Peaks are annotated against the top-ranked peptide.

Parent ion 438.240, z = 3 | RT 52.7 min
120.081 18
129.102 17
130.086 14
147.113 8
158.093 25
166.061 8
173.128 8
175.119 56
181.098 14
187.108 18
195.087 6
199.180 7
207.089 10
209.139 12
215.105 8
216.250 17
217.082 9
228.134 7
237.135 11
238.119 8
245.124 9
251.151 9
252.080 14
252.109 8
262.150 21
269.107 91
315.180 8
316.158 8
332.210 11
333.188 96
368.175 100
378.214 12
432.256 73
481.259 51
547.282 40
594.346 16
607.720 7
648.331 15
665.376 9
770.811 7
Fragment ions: 158.093 [y1-NH3+] | 175.119 [y1+] | 187.108 [internal DV-CO] | 209.139 [internal HV-CO] | 215.105 [internal DV] | 217.082 [internal TD] | 237.135 [internal HV] | 245.124 [y2-NH3+] | 262.150 [y2+] | 269.107 [b2+] | 315.180 [y3-H2O+] | 316.158 [y3-NH3+] | 333.188 [y3+] | 368.175 [b3+] | 432.256 [y4+] | 481.259 [b4+] | 547.282 [y5+] | 594.346 [b5+] | 648.331 [y6+] | 665.376 [b6+]
Ranked matches: {"MHVLIATDVASR": "almost certain"}
Formula: C56H97N17O17S; Monoisotopic mass: 1311.6969 Da; Matched intensity: 76%; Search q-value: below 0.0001; Taxon: Proteus mirabilis; Measured neutral mass: 1311.698 Da; Residues the ladder does not order: M1-H2

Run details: Species in the dataset: Candida albicans and Proteus mirabilis HI4320. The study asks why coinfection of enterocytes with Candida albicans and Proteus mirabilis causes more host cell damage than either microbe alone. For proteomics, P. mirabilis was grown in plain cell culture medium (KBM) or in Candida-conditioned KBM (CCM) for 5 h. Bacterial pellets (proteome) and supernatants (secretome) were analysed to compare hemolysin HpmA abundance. Conditions of this sample: strain: HI4320; medium: KBM cell culture medium; treatment: none (unconditioned medium); time: 5 h. The proteins were cleaved with trypsin. Instrument | Q Exactive HF.